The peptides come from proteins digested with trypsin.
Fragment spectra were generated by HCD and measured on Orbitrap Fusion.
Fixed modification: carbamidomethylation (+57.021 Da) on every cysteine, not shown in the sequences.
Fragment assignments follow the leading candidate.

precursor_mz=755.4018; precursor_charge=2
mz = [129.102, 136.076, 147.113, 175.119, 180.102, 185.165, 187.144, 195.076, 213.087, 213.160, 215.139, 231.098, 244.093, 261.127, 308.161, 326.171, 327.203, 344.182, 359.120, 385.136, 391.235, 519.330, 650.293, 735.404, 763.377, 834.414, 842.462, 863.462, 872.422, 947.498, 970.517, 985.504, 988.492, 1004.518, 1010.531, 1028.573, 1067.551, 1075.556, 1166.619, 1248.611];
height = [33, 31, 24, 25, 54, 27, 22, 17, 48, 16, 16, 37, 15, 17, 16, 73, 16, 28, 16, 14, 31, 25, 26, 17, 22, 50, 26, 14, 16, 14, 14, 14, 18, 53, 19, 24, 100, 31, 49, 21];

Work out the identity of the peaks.
129.102,y1-H2O
147.113,y1
185.165,internal-IV-CO
187.144,internal-TI-CO
213.087,b2-H2O
213.160,internal-IV
215.139,internal-TI
231.098,b2
326.171,b3-H2O
344.182,b3
391.235,y3
519.330,y4
735.404,y6
863.462,y7
1010.531,y8
1067.551,y9
1166.619,y10

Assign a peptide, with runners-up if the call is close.
ETIVGFQTDKPFK
Match probability: 99%

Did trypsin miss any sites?
There are none.

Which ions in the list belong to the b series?
b2 and b3.

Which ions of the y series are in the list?
y1, y3, y4, y6, y7, y8, y9 and y10.

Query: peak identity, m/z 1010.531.
The m/z 1010.531 peak is y8, meaning the last 8 residues (FQTDKPFK), charge 1+.